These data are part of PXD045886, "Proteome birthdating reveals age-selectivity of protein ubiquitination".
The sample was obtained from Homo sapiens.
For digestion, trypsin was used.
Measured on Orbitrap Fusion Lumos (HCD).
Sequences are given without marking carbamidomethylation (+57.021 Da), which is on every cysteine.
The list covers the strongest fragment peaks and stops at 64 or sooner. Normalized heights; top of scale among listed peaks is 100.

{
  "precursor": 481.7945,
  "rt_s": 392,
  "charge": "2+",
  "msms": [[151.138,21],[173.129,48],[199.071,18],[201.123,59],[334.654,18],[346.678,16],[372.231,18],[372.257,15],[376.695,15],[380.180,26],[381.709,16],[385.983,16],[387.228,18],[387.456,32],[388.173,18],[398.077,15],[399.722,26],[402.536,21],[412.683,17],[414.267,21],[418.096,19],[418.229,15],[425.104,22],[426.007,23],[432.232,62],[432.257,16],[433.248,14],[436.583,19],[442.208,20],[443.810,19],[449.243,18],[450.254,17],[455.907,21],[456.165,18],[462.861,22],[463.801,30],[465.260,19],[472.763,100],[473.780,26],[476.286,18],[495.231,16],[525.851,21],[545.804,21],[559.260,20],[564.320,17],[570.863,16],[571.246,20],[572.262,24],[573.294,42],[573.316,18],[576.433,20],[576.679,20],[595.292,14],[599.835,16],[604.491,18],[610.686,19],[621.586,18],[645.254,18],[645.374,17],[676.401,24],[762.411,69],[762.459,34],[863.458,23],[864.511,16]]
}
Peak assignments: no assignments
Putative peptide: no confident match
Neutral mass: 961.574 Da